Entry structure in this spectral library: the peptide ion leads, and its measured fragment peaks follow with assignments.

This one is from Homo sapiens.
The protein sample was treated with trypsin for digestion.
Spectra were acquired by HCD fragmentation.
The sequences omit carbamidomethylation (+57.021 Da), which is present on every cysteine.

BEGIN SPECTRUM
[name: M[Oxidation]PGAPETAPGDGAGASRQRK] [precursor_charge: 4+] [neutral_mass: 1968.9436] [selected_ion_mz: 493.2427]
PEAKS
m/z: 102.054 Int.: 2 immonium E
m/z: 136.075 Int.: 5
m/z: 226.118 Int.: 3 internal-PGA
m/z: 245.094 Int.: 3 b2
m/z: 245.931 Int.: 4
m/z: 265.836 Int.: 1
m/z: 270.108 Int.: 2 internal-PGD
m/z: 299.139 Int.: 4
m/z: 302.115 Int.: 2 b3
m/z: 310.141 Int.: 1 internal-PET-H2O
m/z: 327.651 Int.: 3
m/z: 328.148 Int.: 3 internal-PET
m/z: 341.647 Int.: 11
m/z: 345.161 Int.: 2 a4
m/z: 350.652 Int.: 2
m/z: 357.849 Int.: 1
m/z: 373.155 Int.: 16 b4
m/z: 377.165 Int.: 3
m/z: 381.176 Int.: 1
m/z: 399.172 Int.: 1
m/z: 400.546 Int.: 64 y12+++
m/z: 401.718 Int.: 3
m/z: 411.217 Int.: 2
m/z: 414.843 Int.: 3
m/z: 424.221 Int.: 2 y13+++
m/z: 430.817 Int.: 2
m/z: 432.812 Int.: 6
m/z: 465.765 Int.: 15 y9++
m/z: 468.839 Int.: 2
m/z: 470.207 Int.: 4 b5
m/z: 484.235 Int.: 3
m/z: 487.742 Int.: 4
m/z: 506.408 Int.: 2
m/z: 523.277 Int.: 6 y10++
m/z: 527.266 Int.: 2
m/z: 536.266 Int.: 14
m/z: 543.276 Int.: 2 y11-NH3++
m/z: 551.789 Int.: 35 y11++
m/z: 591.303 Int.: 2 y12-H2O++
m/z: 591.803 Int.: 6 y12-NH3++
m/z: 599.250 Int.: 10 b6
m/z: 600.315 Int.: 100 y12++
m/z: 616.096 Int.: 1
m/z: 618.279 Int.: 2
m/z: 635.836 Int.: 7 y13++
m/z: 636.328 Int.: 3
m/z: 656.275 Int.: 2
m/z: 658.355 Int.: 6
m/z: 682.283 Int.: 12 b7-H2O
m/z: 686.361 Int.: 3 y14++
m/z: 700.298 Int.: 12 b7
m/z: 753.321 Int.: 3 b8-H2O
m/z: 771.330 Int.: 6 b8
m/z: 791.209 Int.: 2
m/z: 821.417 Int.: 3
m/z: 934.337 Int.: 1
m/z: 982.314 Int.: 1
m/z: 1091.249 Int.: 1
m/z: 1272.425 Int.: 2
m/z: 1273.810 Int.: 3
m/z: 1318.778 Int.: 1
m/z: 1411.112 Int.: 1
m/z: 1737.510 Int.: 2
m/z: 1886.674 Int.: 2
END SPECTRUM
Conf.: 98%

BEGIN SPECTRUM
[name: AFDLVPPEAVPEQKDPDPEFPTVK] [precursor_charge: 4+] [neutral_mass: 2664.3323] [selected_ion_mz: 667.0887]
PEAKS
m/z: 183.150 Int.: 10
m/z: 185.128 Int.: 9
m/z: 191.118 Int.: 51 a2
m/z: 195.113 Int.: 17
m/z: 197.129 Int.: 10
m/z: 199.107 Int.: 34
m/z: 199.181 Int.: 13
m/z: 201.088 Int.: 8
m/z: 201.123 Int.: 20
m/z: 211.144 Int.: 8
m/z: 213.087 Int.: 18
m/z: 215.139 Int.: 8
m/z: 219.113 Int.: 24 b2
m/z: 227.103 Int.: 43
m/z: 229.118 Int.: 17
m/z: 230.114 Int.: 8
m/z: 239.151 Int.: 9
m/z: 240.133 Int.: 15
m/z: 246.181 Int.: 16 y2
m/z: 263.102 Int.: 9
m/z: 296.159 Int.: 10
m/z: 298.140 Int.: 17 internal-PEA
m/z: 313.187 Int.: 8
m/z: 324.155 Int.: 46 internal-PPE
m/z: 334.140 Int.: 76 b3
m/z: 355.161 Int.: 32 internal-PEQ
m/z: 367.200 Int.: 12
m/z: 372.187 Int.: 10 internal-QKD
m/z: 374.172 Int.: 11 internal-PEF
m/z: 395.193 Int.: 81 internal-PPEA
m/z: 397.207 Int.: 13 internal-PEAV
m/z: 399.226 Int.: 12
m/z: 409.227 Int.: 8 y7++
m/z: 419.230 Int.: 15 a4
m/z: 426.269 Int.: 8 y4-H2O
m/z: 444.282 Int.: 53 y4
m/z: 447.224 Int.: 28 b4
m/z: 466.271 Int.: 28
m/z: 483.265 Int.: 10
m/z: 494.261 Int.: 59 internal-PPEAV
m/z: 518.298 Int.: 10 a5
m/z: 545.333 Int.: 12
m/z: 546.287 Int.: 25 b5
m/z: 580.272 Int.: 17
m/z: 591.352 Int.: 27 y5
m/z: 598.283 Int.: 34 internal-PEQKD
m/z: 643.346 Int.: 9 b6
m/z: 658.416 Int.: 14
m/z: 720.377 Int.: 9
m/z: 745.409 Int.: 11
m/z: 786.473 Int.: 10
m/z: 810.364 Int.: 28
m/z: 813.906 Int.: 14 y14++
m/z: 814.408 Int.: 16 y14++ 13C
m/z: 817.445 Int.: 100 y7
m/z: 842.463 Int.: 21
m/z: 869.443 Int.: 9 b8
m/z: 887.519 Int.: 34
m/z: 940.480 Int.: 23 b9
m/z: 1029.526 Int.: 54 y9
m/z: 1031.515 Int.: 9
m/z: 1108.605 Int.: 15
m/z: 1144.557 Int.: 19 y10
m/z: 1183.522 Int.: 9
END SPECTRUM
Conf.: 99%

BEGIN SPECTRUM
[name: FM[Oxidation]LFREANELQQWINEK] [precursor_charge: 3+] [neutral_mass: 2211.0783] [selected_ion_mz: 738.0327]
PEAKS
m/z: 101.071 Int.: 22 immonium Q
m/z: 102.055 Int.: 28 immonium E
m/z: 103.039 Int.: 11
m/z: 120.081 Int.: 93 immonium F
m/z: 129.102 Int.: 21 y1-H2O
m/z: 147.113 Int.: 33 y1
m/z: 159.093 Int.: 35 immonium W
m/z: 214.086 Int.: 100
m/z: 231.115 Int.: 10 b2-CH4SO
m/z: 244.095 Int.: 15 internal-NE
m/z: 258.148 Int.: 16 y2-H2O
m/z: 276.159 Int.: 25 y2
m/z: 295.111 Int.: 44 b2
m/z: 307.048 Int.: 14
m/z: 373.173 Int.: 20 y3-NH3
m/z: 390.199 Int.: 66 y3
m/z: 408.197 Int.: 19 b3
m/z: 420.707 Int.: 11 b6++
m/z: 450.694 Int.: 10
m/z: 456.225 Int.: 14 b7++
m/z: 503.282 Int.: 41 y4
m/z: 513.252 Int.: 28 b8++
m/z: 563.775 Int.: 24
m/z: 577.776 Int.: 41 b9++
m/z: 610.301 Int.: 16
m/z: 665.723 Int.: 10
m/z: 689.363 Int.: 54 y5
m/z: 698.342 Int.: 10 b11++
m/z: 716.709 Int.: 11
m/z: 751.518 Int.: 10
m/z: 772.474 Int.: 11
m/z: 800.404 Int.: 25 y6-NH3
m/z: 817.420 Int.: 55 y6
m/z: 834.442 Int.: 12
m/z: 860.438 Int.: 21
m/z: 902.968 Int.: 11 y14++
m/z: 911.454 Int.: 32 b7
m/z: 928.452 Int.: 34 y7-NH3
m/z: 929.486 Int.: 16
m/z: 942.476 Int.: 11
m/z: 945.477 Int.: 65 y7
m/z: 946.497 Int.: 31
m/z: 948.254 Int.: 10
m/z: 950.496 Int.: 16 y15-H2O++
m/z: 950.980 Int.: 34 y15-NH3++
m/z: 959.496 Int.: 65 y15++
m/z: 969.032 Int.: 11
m/z: 1001.520 Int.: 10
m/z: 1007.483 Int.: 17 b8-H2O
m/z: 1024.506 Int.: 16 b16-H2O++
m/z: 1025.497 Int.: 29 b8
m/z: 1032.999 Int.: 18 y16++
m/z: 1087.348 Int.: 11
m/z: 1090.540 Int.: 21 b9-CH4SO
m/z: 1126.544 Int.: 17 a9
m/z: 1154.542 Int.: 56 b9
m/z: 1155.527 Int.: 34
m/z: 1170.586 Int.: 15 y9-NH3
m/z: 1267.632 Int.: 21 b10
m/z: 1268.615 Int.: 17
m/z: 1395.708 Int.: 14
m/z: 1486.181 Int.: 14
m/z: 1524.751 Int.: 17
m/z: 1943.148 Int.: 11
END SPECTRUM
Conf.: 99%

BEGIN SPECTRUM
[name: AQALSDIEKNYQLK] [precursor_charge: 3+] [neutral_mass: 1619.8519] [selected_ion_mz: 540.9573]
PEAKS
m/z: 101.072 Int.: 9 immonium Q
m/z: 102.056 Int.: 7 immonium E
m/z: 104.054 Int.: 9
m/z: 110.072 Int.: 24
m/z: 120.081 Int.: 33
m/z: 129.102 Int.: 69 y1-H2O
m/z: 130.087 Int.: 19 y1-NH3
m/z: 136.076 Int.: 31 immonium Y
m/z: 143.118 Int.: 11
m/z: 147.113 Int.: 38 y1
m/z: 155.081 Int.: 9
m/z: 157.133 Int.: 24 internal-AL-CO
m/z: 166.049 Int.: 11
m/z: 171.113 Int.: 12
m/z: 173.128 Int.: 12 internal-LS-CO
m/z: 175.119 Int.: 18
m/z: 181.109 Int.: 7
m/z: 183.076 Int.: 32 b2-NH3
m/z: 185.128 Int.: 14 internal-AL
m/z: 187.144 Int.: 16
m/z: 199.181 Int.: 7
m/z: 200.103 Int.: 38 b2
m/z: 201.123 Int.: 10 internal-LS
m/z: 209.104 Int.: 19
m/z: 215.139 Int.: 18
m/z: 240.134 Int.: 7
m/z: 244.166 Int.: 14
m/z: 260.197 Int.: 17 y2
m/z: 271.140 Int.: 11 b3
m/z: 272.170 Int.: 7
m/z: 302.371 Int.: 11
m/z: 304.178 Int.: 12
m/z: 322.189 Int.: 8
m/z: 511.274 Int.: 21
m/z: 518.298 Int.: 10 y8++
m/z: 528.317 Int.: 11
m/z: 529.607 Int.: 7
m/z: 531.297 Int.: 7
m/z: 531.787 Int.: 12
m/z: 532.275 Int.: 7
m/z: 551.320 Int.: 9 y4
m/z: 575.810 Int.: 8 y9++
m/z: 592.292 Int.: 25
m/z: 619.325 Int.: 42 y10++
m/z: 655.382 Int.: 18
m/z: 663.331 Int.: 39
m/z: 665.360 Int.: 12 y5
m/z: 675.868 Int.: 31 y11++
m/z: 677.342 Int.: 7
m/z: 688.389 Int.: 8
m/z: 689.379 Int.: 7
m/z: 711.387 Int.: 100 y12++
m/z: 757.459 Int.: 7
m/z: 758.471 Int.: 20
m/z: 766.902 Int.: 32 y13-NH3++
m/z: 775.416 Int.: 7 y13++
m/z: 779.410 Int.: 13
m/z: 793.460 Int.: 11 y6
m/z: 833.436 Int.: 10
m/z: 838.919 Int.: 7
m/z: 843.441 Int.: 21
m/z: 871.563 Int.: 10
m/z: 922.495 Int.: 19 y7
m/z: 1237.650 Int.: 11 y10
END SPECTRUM
Conf.: 99%

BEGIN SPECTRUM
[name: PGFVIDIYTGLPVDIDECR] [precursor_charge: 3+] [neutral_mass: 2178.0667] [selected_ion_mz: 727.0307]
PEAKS
m/z: 155.081 Int.: 30 b2
m/z: 159.092 Int.: 4
m/z: 165.103 Int.: 4
m/z: 167.082 Int.: 5
m/z: 169.134 Int.: 47 internal-PV-CO
m/z: 173.129 Int.: 18
m/z: 175.119 Int.: 26 y1
m/z: 181.062 Int.: 5
m/z: 185.092 Int.: 9
m/z: 185.128 Int.: 6
m/z: 197.128 Int.: 22 internal-PV
m/z: 201.123 Int.: 25 internal-ID-CO
m/z: 213.087 Int.: 52
m/z: 219.150 Int.: 5 internal-FV-CO
m/z: 229.118 Int.: 9 internal-ID
m/z: 233.164 Int.: 5
m/z: 247.108 Int.: 17
m/z: 247.145 Int.: 6 internal-FV
m/z: 256.129 Int.: 6
m/z: 276.135 Int.: 11
m/z: 302.150 Int.: 25 b3
m/z: 304.129 Int.: 8
m/z: 312.154 Int.: 35 internal-PVD
m/z: 318.121 Int.: 5 y2-NH3
m/z: 326.173 Int.: 5
m/z: 332.125 Int.: 7
m/z: 333.190 Int.: 7
m/z: 335.149 Int.: 49 y2
m/z: 350.136 Int.: 7
m/z: 373.223 Int.: 23 a4
m/z: 391.162 Int.: 9
m/z: 401.219 Int.: 31 b4
m/z: 414.210 Int.: 5
m/z: 442.216 Int.: 5
m/z: 449.713 Int.: 5
m/z: 464.192 Int.: 42 y3
m/z: 514.303 Int.: 24 b5
m/z: 570.302 Int.: 10
m/z: 579.217 Int.: 8 y4
m/z: 583.323 Int.: 8
m/z: 588.312 Int.: 66
m/z: 611.318 Int.: 10 b6-H2O
m/z: 629.329 Int.: 43 b6
m/z: 660.849 Int.: 5
m/z: 692.301 Int.: 49 y5
m/z: 699.319 Int.: 5
m/z: 732.293 Int.: 5
m/z: 742.413 Int.: 6 b7
m/z: 745.079 Int.: 6
m/z: 804.390 Int.: 7
m/z: 805.388 Int.: 8
m/z: 807.331 Int.: 66 y6
m/z: 906.400 Int.: 23 y7
m/z: 917.476 Int.: 29
m/z: 941.796 Int.: 6
m/z: 966.499 Int.: 8
m/z: 1003.446 Int.: 100 y8
m/z: 1032.494 Int.: 8
m/z: 1129.553 Int.: 23
m/z: 1158.598 Int.: 8
m/z: 1483.603 Int.: 8
m/z: 1486.261 Int.: 8
m/z: 1727.848 Int.: 9
m/z: 1824.865 Int.: 7
END SPECTRUM
Conf.: 99%